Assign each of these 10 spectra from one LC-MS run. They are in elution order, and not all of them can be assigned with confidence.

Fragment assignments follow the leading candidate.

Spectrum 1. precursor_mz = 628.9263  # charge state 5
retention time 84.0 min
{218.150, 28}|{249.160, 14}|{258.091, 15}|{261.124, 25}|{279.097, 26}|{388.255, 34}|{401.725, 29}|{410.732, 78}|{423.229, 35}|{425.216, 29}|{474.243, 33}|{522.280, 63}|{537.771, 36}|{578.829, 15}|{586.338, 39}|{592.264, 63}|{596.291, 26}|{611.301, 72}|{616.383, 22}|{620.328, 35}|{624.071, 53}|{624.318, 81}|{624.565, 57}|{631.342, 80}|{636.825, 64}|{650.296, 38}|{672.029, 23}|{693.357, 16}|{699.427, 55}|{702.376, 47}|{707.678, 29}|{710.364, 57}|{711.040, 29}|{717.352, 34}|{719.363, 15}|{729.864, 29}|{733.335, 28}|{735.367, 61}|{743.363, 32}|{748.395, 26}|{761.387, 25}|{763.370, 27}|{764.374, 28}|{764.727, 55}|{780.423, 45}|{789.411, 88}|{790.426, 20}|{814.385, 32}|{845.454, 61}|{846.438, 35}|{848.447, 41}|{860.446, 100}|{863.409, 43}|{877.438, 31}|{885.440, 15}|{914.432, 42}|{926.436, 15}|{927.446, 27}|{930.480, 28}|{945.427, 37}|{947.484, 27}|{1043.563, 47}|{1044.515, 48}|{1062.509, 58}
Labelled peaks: 218.150 is y2, 388.255 is y4, 631.342 is y7, 672.029 is y20+++, 702.376 is y8, 717.352 is b6-H2O, 735.367 is b6, 764.727 is y22+++, 780.423 is y16++, 789.411 is y9, 848.447 is b7, 860.446 is y10
Best match: KKFDESIYDVAFHPTKPYIASAGADGLAK via the M+1 peak
Est. probability: 90%
Other possibilities: -
Molecular formula: C145H219N35O43; Taxon: Nematostella vectensis; Measured neutral mass: 3139.595 Da (M+1 peak)

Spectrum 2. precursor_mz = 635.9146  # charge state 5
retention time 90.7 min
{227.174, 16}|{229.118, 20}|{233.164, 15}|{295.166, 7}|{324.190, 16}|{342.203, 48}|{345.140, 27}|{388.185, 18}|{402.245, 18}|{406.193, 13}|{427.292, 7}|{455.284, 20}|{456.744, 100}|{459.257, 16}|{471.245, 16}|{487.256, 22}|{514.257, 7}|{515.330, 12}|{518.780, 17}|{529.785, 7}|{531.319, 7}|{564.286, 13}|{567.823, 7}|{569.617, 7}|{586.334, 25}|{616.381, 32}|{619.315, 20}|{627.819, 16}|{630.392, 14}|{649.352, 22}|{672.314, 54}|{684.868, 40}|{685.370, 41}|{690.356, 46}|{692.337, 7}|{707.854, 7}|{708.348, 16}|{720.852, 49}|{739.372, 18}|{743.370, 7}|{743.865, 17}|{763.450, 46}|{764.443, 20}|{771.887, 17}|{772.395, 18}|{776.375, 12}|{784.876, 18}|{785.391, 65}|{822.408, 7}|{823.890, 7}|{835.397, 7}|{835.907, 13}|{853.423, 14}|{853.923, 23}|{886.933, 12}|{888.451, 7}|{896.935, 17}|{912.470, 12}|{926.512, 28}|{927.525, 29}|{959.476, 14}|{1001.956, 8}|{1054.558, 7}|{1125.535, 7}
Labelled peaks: 456.744 is y7++, 471.245 is b9-H2O++, 514.257 is y8++, 529.785 is b10++, 586.334 is b11++, 619.315 is b5, 627.819 is y10++, 690.356 is b6, 692.337 is y11++, 720.852 is y12++, 743.865 is b14-H2O++, 776.375 is y13-NH3++, 784.876 is y13++, 835.397 is y14++, 886.933 is b17-H2O++, 888.451 is b8, 912.470 is y7, 959.476 is b9, 1001.956 is y17++
Best match: RPTYTAPTAVLSDMTQGEQVDPFAEHRR via the M+2 peak
Est. probability: 90%
Other possibilities: -
Molecular formula: C136H213N41O45S; Taxon: Nematostella vectensis; Measured neutral mass: 3174.537 Da (M+2 peak)

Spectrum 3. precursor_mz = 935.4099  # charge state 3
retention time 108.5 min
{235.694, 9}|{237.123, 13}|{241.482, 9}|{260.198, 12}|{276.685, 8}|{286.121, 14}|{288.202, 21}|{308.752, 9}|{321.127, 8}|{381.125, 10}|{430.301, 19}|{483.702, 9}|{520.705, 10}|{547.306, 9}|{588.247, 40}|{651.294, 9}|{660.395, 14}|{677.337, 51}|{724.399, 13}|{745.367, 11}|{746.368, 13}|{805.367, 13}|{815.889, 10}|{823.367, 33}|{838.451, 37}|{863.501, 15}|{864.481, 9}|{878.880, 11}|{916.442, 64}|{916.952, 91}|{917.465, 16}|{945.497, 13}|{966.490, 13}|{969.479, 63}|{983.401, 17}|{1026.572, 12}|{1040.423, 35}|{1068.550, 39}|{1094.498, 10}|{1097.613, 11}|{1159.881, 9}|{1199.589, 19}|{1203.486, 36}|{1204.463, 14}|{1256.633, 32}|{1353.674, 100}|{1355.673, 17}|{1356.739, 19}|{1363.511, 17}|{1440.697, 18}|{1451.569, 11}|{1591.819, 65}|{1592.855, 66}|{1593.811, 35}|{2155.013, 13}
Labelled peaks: 260.198 is y2, 286.121 is internal PGM, 430.301 is y4, 520.705 is b10++, 677.337 is y12++, 724.399 is y6, 805.367 is b8-H2O, 823.367 is b8, 838.451 is y7, 969.479 is y8, 983.401 is b9, 1040.423 is b10, 1068.550 is y9, 1199.589 is y10, 1203.486 is b11, 1256.633 is y11, 1353.674 is y12, 1363.511 is b12, 1440.697 is y13
Best match: LADHNGSQC(cam)GYC(cam)SPGMVMNMYGLLK via the M+1 peak
Est. probability: 99%
Other possibilities: -
Molecular formula: C117H183N33O37S5; Taxon: Nematostella vectensis; Measured neutral mass: 2803.208 Da (M+1 peak)

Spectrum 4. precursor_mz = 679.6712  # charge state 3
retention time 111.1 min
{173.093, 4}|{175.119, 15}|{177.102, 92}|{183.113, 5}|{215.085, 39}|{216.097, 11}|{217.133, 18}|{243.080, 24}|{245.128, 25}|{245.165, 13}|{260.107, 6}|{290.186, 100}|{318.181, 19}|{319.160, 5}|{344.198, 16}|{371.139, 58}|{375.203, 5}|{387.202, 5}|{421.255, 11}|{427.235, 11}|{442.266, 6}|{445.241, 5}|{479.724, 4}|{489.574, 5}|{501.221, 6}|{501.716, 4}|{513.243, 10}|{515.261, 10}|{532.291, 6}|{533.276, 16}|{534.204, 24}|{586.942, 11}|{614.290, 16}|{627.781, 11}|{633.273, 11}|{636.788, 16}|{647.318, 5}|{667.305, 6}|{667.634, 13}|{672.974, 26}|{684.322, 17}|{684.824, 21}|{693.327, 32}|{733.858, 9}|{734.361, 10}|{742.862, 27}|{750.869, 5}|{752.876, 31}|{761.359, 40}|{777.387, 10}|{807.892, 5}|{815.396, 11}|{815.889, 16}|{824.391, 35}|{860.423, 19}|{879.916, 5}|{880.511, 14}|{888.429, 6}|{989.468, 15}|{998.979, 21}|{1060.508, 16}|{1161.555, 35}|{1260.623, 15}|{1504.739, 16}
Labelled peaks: 173.093 is internal TA, 177.102 is a1, 216.097 is internal SQ, 217.133 is internal PF-CO, 245.128 is internal PF, 290.186 is a2, 318.181 is b2, 319.160 is y3, 344.198 is internal PFV, 387.202 is b3-H2O, 513.243 is y5, 515.261 is b4-H2O, 533.276 is b4, 614.290 is y6, 752.876 is y14++, 761.359 is y7, 777.387 is b6, 807.892 is y15-H2O++, 860.423 is y8, 989.468 is y9, 1060.508 is y10, 1161.555 is y11, 1260.623 is y12, 1504.739 is y14
Best match: (cam)-FLSQPFVTAEVFTGHDGK
Est. probability: 70%
Other possibilities: another sequence or form (confidence 30%)
Measured neutral mass: 2035.992 Da

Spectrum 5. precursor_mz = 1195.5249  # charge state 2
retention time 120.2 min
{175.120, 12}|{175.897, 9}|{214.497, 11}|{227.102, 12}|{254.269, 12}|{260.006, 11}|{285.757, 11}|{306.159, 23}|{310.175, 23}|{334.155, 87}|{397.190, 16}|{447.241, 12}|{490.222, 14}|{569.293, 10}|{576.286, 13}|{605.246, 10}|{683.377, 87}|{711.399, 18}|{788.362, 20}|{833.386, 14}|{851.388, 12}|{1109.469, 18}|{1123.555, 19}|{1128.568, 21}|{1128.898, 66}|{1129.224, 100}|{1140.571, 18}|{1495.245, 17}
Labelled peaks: 306.159 is a2, 310.175 is y2, 334.155 is b2, 447.241 is b3, 569.293 is y4-NH3, 576.286 is b4, 683.377 is y5, 833.386 is b6
Best match: FWIEQEC(cam)FYQC(cam)DPYIYK via the M+1 peak
Est. probability: 90%
Other possibilities: -
Molecular formula: C113H149N23O31S2; Taxon: Nematostella vectensis; Measured neutral mass: 2389.035 Da (M+1 peak)

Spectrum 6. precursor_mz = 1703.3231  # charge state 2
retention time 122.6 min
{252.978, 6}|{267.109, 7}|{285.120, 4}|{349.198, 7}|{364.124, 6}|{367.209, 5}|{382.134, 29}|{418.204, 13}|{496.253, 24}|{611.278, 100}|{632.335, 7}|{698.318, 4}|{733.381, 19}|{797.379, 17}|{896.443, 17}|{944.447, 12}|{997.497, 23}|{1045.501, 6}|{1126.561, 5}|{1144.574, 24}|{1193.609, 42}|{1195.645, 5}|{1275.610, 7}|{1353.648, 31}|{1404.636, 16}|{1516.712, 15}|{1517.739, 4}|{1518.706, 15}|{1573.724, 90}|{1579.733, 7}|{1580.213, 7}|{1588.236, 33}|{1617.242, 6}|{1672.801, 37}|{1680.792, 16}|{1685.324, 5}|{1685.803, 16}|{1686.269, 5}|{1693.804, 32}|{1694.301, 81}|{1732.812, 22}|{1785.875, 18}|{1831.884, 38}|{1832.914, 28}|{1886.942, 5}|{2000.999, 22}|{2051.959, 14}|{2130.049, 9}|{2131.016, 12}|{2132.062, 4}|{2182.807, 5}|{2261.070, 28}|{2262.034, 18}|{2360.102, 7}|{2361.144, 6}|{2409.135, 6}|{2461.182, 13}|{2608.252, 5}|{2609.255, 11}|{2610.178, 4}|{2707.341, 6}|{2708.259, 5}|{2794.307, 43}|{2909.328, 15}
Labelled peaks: 267.109 is internal HE, 349.198 is b3-H2O, 364.124 is internal HEN(deam)-H2O, 367.209 is b3, 382.134 is internal HEN(deam), 418.204 is y3, 496.253 is b4, 611.278 is b5, 632.335 is y5, 698.318 is b6, 733.381 is y6, 797.379 is b7, 896.443 is y7, 944.447 is b8, 997.497 is y8, 1045.501 is b9, 1126.561 is b10-H2O, 1144.574 is b10, 1193.609 is y10, 1275.610 is b11, 1353.648 is y11, 1404.636 is b12, 1516.712 is y12, 1518.706 is b13, 1573.724 is y13, 1579.733 is y27-NH3++, 1588.236 is y27++, 1672.801 is y14, 1693.804 is p-H2O++, 1694.301 is p-NH3++, 1732.812 is b15, 1785.875 is y15, 1831.884 is b16, 1886.942 is y16, 2000.999 is y17, 2051.959 is b18, 2130.049 is y18, 2261.070 is y19, 2360.102 is y20, 2461.182 is y21, 2608.252 is y22, 2609.255 is y22 13C, 2707.341 is y23, 2794.307 is y24, 2909.328 is y25
Best match: TKHEN(deam)SVFTVMENTLVGYC(cam)PVTYTTLNER via the M+1 peak
Est. probability: 90%
Other possibilities: -
Molecular formula: C148H230N38O50S2; Taxon: Nematostella vectensis; Measured neutral mass: 3404.632 Da (M+1 peak)

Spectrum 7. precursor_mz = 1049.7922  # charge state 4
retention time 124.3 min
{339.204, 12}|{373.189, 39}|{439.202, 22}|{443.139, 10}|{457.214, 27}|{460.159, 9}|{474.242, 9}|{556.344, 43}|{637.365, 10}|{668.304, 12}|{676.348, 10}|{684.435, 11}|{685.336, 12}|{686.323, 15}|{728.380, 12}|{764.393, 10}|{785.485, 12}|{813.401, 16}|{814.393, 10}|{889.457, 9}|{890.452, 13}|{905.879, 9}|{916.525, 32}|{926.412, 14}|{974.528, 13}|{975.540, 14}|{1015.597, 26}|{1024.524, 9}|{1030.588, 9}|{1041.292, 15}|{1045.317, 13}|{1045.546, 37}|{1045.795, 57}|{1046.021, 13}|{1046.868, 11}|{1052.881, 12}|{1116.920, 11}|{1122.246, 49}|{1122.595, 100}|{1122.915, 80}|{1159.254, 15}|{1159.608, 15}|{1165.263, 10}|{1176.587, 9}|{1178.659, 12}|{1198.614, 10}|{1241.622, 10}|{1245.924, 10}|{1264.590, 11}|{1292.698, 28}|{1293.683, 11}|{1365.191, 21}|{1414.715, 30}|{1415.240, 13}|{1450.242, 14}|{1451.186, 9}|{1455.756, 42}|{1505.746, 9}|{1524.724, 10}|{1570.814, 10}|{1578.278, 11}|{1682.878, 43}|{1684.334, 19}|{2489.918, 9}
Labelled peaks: 339.204 is y9+++, 373.189 is b3, 457.214 is b4-NH3, 474.242 is b4, 556.344 is y5, 637.365 is internal PIQQAV, 684.435 is y6, 685.336 is b6-H2O, 686.323 is b6-NH3, 728.380 is y12++, 785.485 is y7, 813.401 is b7-H2O, 916.525 is y8, 1015.597 is y9, 1024.524 is b9-NH3, 1045.546 is p-NH3++++, 1045.795 is p-NH3++++ 13C, 1122.595 is y29+++, 1165.263 is y30+++, 1178.659 is y10, 1241.622 is y32+++, 1292.698 is y11, 1365.191 is y23++, 1414.715 is y24++, 1450.242 is y25++, 1455.756 is y12, 1505.746 is y26-NH3++, 1578.278 is y27++, 1682.878 is y14
Best match: QMLTQTQPIQQAVFTGHIN(deam)QFTNIYNYVMTKPNVVK
Est. probability: 45%
Other possibilities: QMLTQTQPIQQAVFTGHINQ(deam)FTNIYNYVMTKPNVVK (confidence 25%); QMLTQTQPIQQAVFTGHINQFTN(deam)IYNYVMTKPNVVK (confidence 10%); another sequence or form (confidence 20%)
Same sequence; the site is what is uncertain.
Measured neutral mass: 4195.140 Da

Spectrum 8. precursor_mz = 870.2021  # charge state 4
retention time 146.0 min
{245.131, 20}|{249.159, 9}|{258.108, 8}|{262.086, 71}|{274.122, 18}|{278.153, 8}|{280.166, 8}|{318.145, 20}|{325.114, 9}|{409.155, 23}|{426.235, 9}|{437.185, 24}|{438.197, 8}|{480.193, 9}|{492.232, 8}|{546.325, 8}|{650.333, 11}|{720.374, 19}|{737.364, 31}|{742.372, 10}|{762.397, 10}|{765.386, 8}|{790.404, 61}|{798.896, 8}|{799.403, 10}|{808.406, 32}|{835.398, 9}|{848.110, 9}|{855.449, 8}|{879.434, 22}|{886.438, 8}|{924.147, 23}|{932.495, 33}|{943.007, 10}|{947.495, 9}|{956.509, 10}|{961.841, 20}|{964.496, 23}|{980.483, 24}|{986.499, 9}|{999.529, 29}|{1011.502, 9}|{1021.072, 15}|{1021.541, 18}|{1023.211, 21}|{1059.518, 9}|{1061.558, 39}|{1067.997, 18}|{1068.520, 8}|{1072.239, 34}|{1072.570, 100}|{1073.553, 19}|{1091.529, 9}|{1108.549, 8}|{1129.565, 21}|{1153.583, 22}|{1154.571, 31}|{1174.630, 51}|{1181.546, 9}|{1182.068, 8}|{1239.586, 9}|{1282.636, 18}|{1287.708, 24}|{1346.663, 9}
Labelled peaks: 262.086 is b2, 409.155 is b3, 480.193 is b4, 546.325 is y5, 762.397 is y7, 848.110 is y23+++, 886.438 is y24+++, 924.147 is y25+++, 932.495 is y9, 943.007 is y17++, 961.841 is y26+++, 999.529 is y27+++, 1023.211 is y28+++, 1061.558 is y10, 1072.239 is y29+++, 1072.570 is y29+++ 13C, 1174.630 is y11, 1287.708 is y12
Best match: TC(cam)FALLLDGTRLDDFAELHLIEGLTDNATIK via the M+2 peak
Est. probability: 90%
Other possibilities: -
Molecular formula: C154H247N39O50S; Taxon: Nematostella vectensis; Measured neutral mass: 3476.779 Da (M+2 peak)

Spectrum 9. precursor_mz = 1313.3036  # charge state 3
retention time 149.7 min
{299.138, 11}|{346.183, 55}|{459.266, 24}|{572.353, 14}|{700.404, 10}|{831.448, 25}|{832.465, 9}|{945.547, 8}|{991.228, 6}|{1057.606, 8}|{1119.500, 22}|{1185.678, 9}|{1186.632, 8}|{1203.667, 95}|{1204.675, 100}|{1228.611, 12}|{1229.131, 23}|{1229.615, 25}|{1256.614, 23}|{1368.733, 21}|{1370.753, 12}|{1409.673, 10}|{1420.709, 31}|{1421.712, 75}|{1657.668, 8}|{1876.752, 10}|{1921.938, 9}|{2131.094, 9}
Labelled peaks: 346.183 is y3, 459.266 is y4, 572.353 is y5, 700.404 is y6, 831.448 is y7, 1057.606 is y9, 1119.500 is b11, 1185.678 is y10, 1228.611 is y23++, 1370.753 is y12
Best match: TTPVAMSESNTPYTPGATPLTSDMDANQLLMQLIGNR via the M+2 peak
Est. probability: 90%
Other possibilities: -
Molecular formula: C166H271N45O59S3; Taxon: Nematostella vectensis; Measured neutral mass: 3936.889 Da (M+2 peak)

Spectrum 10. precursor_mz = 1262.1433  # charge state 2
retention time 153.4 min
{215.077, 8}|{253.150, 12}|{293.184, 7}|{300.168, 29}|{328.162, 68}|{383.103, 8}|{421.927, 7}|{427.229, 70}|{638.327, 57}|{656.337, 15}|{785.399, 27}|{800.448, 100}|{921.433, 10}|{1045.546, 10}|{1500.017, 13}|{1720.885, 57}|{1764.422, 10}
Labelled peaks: 215.077 is b2, 300.168 is a3, 328.162 is b3, 427.229 is b4, 638.327 is b6-H2O, 656.337 is b6, 785.399 is b7-H2O, 800.448 is y7, 1720.885 is y15
Best match: (carb)-GNIVQTFPAVEYDFVPNDLTIK
Est. probability: 40%
Other possibilities: another sequence or form (confidence 60%)
Measured neutral mass: 2522.272 Da

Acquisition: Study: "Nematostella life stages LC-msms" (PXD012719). The material is from Nematostella vectensis. Digestion was done with trypsin. MS instrument: Q Exactive | fragmentation: HCD.